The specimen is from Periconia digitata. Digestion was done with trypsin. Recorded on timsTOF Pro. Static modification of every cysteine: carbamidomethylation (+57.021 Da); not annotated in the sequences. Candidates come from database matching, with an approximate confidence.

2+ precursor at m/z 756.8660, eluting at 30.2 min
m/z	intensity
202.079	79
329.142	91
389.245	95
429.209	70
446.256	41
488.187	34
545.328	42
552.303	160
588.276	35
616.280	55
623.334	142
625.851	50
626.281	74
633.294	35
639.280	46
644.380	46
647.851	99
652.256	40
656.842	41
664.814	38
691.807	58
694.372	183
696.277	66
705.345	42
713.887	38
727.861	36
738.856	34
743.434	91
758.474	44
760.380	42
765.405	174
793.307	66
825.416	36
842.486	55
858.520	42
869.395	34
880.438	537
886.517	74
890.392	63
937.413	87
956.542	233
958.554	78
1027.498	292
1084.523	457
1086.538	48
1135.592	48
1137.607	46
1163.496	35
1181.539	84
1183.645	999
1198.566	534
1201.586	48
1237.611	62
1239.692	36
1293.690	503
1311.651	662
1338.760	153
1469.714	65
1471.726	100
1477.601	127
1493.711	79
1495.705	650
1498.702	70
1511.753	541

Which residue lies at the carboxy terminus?
K = lysine.

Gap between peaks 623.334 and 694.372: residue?
Observed 71.038, residue mass 71.037, matched to alanine (A).

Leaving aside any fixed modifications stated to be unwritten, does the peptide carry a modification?
Nope.

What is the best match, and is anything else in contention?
{"SNINGFDAAAYIEK": 0.99}

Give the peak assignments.
389.245 = y3 | 552.303 = y4 | 623.334 = y5 | 694.372 = y6 | 765.405 = y7 | 880.438 = y8 | 1027.498 = y9 | 1084.523 = y10 | 1198.566 = y11 | 1311.651 = y12 | 202.079 = b2 | 429.209 = b4 | 633.294 = b6 | 890.392 = b9 | 1181.539 = y11-NH3 | 616.280 = b6-NH3 | 329.142 = internal DAAA

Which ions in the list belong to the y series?
y3, y4, y5, y6, y7, y8, y9, y10, y11 and y12.